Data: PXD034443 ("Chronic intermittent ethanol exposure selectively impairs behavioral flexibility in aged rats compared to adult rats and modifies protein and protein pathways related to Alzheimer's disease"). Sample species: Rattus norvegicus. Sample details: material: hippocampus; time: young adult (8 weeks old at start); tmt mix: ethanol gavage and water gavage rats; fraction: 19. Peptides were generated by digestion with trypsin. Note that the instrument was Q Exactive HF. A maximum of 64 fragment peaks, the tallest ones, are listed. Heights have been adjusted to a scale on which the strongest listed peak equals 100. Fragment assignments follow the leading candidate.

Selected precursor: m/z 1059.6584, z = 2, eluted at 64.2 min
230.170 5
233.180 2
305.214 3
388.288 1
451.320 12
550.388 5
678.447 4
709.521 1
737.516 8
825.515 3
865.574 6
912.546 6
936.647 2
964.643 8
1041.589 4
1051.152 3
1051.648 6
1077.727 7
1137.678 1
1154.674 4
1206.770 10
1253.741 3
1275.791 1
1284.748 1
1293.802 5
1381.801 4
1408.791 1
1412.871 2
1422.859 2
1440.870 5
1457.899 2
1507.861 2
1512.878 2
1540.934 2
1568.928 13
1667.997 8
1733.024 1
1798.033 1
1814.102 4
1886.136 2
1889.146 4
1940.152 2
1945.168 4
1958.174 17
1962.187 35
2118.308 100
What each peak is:
451.320,y1
550.388,y2
678.447,y3
825.515,y4
912.546,y5
1041.589,y6
1154.674,y7
1253.741,y8
1381.801,y9
737.516,b1
865.574,b2
964.643,b3
1077.727,b4
1206.770,b5
1293.802,b6
1440.870,b7
1568.928,b8
1667.997,b9
1275.791,b6-H2O
1422.859,b7-H2O
709.521,a1
936.647,a3
1412.871,a7
1540.934,a8
1051.152,parent-NH3(2+)
2118.308,parent
305.214,intact tag
1051.648,parent-NH3(2+)+i
Putative peptide: [TMTpro]-K[TMTpro]QVLESFQVK[TMTpro]
Match confidence: 99%
Modifications: a TMTpro tag on the N-terminus, a TMTpro tag on K1 and a TMTpro tag on K10; Error: -0.4 ppm; Matched intensity: 72%; Cleavages seen: 9 of 9